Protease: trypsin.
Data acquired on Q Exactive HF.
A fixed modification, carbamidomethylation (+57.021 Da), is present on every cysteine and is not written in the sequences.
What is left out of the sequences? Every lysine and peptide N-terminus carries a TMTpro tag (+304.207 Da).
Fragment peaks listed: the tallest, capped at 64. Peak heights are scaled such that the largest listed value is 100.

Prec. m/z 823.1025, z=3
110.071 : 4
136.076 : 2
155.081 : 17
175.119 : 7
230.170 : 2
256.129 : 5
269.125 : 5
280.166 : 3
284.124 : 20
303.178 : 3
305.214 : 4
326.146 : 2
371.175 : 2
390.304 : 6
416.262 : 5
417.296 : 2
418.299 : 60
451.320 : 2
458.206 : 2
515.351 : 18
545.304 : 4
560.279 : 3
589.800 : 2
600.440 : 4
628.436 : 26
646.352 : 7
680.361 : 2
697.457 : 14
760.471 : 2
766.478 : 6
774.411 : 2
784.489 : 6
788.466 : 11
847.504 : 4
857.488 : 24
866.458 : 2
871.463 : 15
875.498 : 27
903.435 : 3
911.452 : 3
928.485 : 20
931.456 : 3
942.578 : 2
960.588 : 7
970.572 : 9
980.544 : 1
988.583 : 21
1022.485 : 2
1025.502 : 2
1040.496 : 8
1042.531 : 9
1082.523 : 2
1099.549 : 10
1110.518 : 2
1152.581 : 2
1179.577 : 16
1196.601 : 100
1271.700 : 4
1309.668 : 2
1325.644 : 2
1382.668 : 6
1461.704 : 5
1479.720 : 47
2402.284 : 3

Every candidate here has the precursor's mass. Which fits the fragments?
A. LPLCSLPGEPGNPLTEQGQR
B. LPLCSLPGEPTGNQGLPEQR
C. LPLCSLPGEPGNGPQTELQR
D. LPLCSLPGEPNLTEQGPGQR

LPLCSLPGEPGNGPQTELQR (C).

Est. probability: 99%
Ions assigned:
155.081	PG internal
175.119	y1
269.125	PGN internal
284.124	PGE internal
303.178	y2
305.214	intact tag
326.146	PGNG internal
371.175	PLC internal
390.304	a1
416.262	y3
418.299	b1
458.206	PLCS internal
515.351	b2
545.304	y4
589.800	y11-H2O^2
600.440	a3
628.436	b3
646.352	y5
760.471	a4
774.411	y6
788.466	b4
847.504	a5
857.488	b5-H2O
871.463	y7
875.498	b5
911.452	y8-NH3
928.485	y8
960.588	a6
970.572	b6-H2O
988.583	b6
1025.502	y19^2
1042.531	y9
1082.523	y10-NH3
1099.549	y10
1179.577	y11-NH3
1196.601	y11
1271.700	b9
1325.644	y12
1382.668	y13
1461.704	y14-H2O
1479.720	y14